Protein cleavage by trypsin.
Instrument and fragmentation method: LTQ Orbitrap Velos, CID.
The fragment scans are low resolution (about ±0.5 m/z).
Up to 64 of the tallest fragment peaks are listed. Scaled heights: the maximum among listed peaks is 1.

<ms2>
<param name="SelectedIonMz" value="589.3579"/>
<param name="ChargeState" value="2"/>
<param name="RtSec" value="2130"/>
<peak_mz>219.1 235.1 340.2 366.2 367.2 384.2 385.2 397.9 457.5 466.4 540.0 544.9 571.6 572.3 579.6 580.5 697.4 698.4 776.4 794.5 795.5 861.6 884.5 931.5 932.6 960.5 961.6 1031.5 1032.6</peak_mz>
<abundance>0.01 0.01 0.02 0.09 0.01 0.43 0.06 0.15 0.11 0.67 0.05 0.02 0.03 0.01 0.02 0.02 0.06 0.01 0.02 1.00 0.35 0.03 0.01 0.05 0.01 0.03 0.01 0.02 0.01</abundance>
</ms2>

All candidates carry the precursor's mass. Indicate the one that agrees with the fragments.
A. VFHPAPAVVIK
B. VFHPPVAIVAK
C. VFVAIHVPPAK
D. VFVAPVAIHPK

Pick B, VFHPPVAIVAK. How many b and y ions does each candidate match? 8 for A, 10 for B, 6 for C and 4 for D.

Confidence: 99%
Annotation: [(794.5, "y(8)"), (466.4, "y(9)++"), (384.2, "b(3)"), (795.5, "y(8) M+1"), (397.9, "y(8)++"), (457.5, "y(9)-H2O++"), (366.2, "b(3)-H2O"), (385.2, "b(3) M+1"), (697.4, "y(7)"), (540.0, "y(10)++"), (931.5, "y(9)"), (861.6, "b(8)"), (960.5, "b(9)"), (1031.5, "b(10)"), (580.5, "precursor-H2O++"), (367.2, "b(3)-H2O M+1"), (1032.6, "b(10) M+1"), (961.6, "b(9) M+1"), (698.4, "y(7) M+1")]